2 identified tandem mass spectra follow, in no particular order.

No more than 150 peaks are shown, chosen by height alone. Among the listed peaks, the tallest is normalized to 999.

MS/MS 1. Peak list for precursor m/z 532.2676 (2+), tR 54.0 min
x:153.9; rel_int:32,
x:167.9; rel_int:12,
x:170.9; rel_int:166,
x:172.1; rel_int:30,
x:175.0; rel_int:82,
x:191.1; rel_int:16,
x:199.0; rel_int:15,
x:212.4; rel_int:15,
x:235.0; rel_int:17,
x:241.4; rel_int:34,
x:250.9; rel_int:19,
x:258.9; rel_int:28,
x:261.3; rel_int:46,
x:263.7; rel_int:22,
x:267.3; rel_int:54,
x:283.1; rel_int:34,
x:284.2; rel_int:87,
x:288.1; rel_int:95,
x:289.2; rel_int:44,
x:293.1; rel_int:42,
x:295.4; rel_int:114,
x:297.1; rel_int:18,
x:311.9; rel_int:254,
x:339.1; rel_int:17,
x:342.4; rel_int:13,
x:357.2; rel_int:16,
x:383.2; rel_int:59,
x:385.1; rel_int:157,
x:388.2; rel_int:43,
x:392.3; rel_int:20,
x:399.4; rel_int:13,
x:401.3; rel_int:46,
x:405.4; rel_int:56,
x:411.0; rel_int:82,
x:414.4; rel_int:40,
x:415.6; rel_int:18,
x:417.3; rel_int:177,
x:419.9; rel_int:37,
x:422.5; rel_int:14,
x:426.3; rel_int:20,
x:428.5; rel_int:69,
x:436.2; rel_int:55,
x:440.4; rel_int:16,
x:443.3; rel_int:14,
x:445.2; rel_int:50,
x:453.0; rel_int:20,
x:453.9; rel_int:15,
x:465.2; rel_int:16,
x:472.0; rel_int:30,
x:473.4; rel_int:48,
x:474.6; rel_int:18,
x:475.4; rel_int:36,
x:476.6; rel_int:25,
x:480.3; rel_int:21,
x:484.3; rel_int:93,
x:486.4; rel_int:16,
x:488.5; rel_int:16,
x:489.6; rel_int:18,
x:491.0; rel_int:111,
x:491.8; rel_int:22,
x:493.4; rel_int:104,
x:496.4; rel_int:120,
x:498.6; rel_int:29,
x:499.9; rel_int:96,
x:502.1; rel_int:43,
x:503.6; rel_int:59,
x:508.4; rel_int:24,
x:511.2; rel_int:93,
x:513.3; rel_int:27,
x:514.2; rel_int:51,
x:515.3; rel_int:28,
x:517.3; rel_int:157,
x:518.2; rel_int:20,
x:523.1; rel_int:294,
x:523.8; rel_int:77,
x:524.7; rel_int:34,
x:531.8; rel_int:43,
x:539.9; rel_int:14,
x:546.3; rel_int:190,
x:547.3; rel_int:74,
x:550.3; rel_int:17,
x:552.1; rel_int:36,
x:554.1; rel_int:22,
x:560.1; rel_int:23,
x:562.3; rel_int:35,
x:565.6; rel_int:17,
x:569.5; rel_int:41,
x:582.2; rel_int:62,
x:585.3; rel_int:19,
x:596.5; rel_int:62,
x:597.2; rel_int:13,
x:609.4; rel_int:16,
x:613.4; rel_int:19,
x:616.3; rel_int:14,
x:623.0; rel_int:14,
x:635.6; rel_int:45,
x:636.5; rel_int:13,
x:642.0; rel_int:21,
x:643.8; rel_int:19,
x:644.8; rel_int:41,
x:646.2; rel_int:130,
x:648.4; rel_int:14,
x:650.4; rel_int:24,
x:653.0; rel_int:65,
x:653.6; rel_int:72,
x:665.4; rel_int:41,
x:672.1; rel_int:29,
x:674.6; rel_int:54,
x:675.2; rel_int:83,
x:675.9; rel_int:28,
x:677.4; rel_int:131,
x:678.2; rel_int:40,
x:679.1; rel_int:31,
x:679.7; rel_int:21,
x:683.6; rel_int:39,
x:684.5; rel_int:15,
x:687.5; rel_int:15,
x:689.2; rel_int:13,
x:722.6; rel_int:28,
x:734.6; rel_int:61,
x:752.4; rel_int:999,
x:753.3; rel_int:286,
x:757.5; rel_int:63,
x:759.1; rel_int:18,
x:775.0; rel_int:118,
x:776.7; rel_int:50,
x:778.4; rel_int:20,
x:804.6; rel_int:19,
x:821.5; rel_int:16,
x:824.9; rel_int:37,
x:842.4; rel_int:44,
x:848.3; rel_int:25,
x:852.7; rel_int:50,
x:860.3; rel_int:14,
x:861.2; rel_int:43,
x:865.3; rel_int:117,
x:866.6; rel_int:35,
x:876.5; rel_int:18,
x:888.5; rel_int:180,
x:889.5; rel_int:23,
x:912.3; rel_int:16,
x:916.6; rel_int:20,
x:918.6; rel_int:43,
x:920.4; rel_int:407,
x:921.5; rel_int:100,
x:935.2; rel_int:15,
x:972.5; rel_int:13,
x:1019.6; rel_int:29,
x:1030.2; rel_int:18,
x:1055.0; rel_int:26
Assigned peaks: 175.0 (y1 +R) | 752.4 (y6) | 865.3 (y7 +L) | 546.3 (b5) | 385.1 (y3-H2O) | 848.3 (y7-NH3) | 170.9 (a2) | 284.2 (a3) | 523.1 (precursor-H2O++) | 547.3 (b5 isotope) | 753.3 (y6 isotope)
Matches:
* VVLSM[+15.9949]DNNR: 95%
Chemical formula: C42H74N14O16S
Bond coverage: 4 of 8
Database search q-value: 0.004
Neutral mass: 1062.521 Da
Termini: one end was not made by the enzyme

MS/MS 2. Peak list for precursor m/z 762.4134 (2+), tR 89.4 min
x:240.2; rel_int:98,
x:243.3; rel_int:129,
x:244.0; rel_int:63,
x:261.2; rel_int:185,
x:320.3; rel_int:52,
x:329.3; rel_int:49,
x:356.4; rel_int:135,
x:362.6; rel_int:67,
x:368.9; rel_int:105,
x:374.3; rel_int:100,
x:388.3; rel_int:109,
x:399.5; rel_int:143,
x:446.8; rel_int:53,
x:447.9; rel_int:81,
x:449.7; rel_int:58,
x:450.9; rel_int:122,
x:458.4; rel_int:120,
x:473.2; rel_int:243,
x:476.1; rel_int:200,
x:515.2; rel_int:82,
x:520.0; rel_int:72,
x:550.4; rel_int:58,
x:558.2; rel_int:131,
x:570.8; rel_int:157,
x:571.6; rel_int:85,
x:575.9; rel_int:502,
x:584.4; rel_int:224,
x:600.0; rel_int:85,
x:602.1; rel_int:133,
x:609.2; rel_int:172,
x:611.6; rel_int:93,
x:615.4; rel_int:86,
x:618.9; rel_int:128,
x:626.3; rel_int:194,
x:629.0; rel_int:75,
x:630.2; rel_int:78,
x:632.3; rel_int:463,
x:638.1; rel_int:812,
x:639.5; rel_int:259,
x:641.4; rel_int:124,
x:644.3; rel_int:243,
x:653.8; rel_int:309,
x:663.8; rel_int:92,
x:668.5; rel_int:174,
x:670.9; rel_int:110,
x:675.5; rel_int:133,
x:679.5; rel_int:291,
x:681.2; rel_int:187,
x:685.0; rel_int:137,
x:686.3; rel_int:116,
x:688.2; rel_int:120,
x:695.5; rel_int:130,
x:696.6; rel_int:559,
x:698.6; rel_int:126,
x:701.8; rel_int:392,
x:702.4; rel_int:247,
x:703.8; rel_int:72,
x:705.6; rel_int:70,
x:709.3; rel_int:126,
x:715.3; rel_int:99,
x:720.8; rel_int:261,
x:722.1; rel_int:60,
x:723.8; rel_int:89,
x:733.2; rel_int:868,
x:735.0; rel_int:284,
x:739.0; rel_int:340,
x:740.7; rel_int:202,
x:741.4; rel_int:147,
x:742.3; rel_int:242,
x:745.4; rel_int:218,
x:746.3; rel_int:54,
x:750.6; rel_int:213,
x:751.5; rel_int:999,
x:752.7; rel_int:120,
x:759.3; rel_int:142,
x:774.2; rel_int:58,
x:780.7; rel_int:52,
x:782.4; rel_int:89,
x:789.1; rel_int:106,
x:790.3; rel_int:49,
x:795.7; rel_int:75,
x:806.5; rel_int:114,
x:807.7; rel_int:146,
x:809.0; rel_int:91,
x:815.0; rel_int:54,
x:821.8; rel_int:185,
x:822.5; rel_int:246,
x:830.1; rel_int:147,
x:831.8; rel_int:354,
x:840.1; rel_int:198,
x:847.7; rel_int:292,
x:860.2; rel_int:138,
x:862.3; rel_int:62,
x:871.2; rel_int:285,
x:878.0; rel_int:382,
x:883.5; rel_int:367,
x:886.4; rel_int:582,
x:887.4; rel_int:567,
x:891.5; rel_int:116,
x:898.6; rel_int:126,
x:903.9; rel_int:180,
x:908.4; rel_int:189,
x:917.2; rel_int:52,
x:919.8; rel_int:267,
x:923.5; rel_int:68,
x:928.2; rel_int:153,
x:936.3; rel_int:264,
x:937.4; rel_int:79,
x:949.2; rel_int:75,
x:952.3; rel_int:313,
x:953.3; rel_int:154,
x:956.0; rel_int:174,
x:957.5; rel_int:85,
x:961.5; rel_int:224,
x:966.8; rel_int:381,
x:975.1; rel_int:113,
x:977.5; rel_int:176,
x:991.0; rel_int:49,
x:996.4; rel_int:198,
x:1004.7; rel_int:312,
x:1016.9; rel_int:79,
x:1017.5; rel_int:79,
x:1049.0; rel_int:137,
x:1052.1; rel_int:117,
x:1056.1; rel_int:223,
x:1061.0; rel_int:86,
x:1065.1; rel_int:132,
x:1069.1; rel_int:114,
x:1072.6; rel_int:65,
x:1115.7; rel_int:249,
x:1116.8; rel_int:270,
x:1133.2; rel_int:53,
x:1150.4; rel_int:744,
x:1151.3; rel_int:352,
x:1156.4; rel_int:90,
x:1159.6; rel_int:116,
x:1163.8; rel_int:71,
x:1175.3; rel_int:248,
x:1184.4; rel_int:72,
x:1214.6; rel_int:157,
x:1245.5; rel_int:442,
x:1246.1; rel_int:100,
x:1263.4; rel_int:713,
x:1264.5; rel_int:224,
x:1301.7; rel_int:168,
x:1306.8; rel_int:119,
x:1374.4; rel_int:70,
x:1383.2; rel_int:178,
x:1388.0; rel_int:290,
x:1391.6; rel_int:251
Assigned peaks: 473.2 (y4) | 886.4 (y8) | 638.1 (b5) | 751.5 (b6 +L) | 936.3 (b8 +AN) | 1150.4 (b10 +DV) | 1263.4 (b11 +I) | 1391.6 (b12 +Q) | 244.0 (y2-NH3) | 733.2 (b6-H2O) | 1245.5 (b11-H2O) | 752.7 (b6 isotope) | 937.4 (b8 isotope) | 1151.3 (b10 isotope) | 1264.5 (b11 isotope)
Matches:
* LTFLYLANDVIQN: 99%
Chemical formula: C71H110N16O21
Bond coverage: 7 of 12
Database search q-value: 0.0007
Neutral mass: 1522.812 Da
Termini: one end was not made by the enzyme

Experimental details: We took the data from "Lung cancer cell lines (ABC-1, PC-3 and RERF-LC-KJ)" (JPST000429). The material is from Homo sapiens. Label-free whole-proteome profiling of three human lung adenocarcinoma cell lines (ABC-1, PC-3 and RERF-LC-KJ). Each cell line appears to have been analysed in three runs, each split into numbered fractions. Digestion protease: trypsin. How were the spectra acquired? On LTQ Orbitrap, using CID. MS2 resolution: low (0.5 m/z tolerance).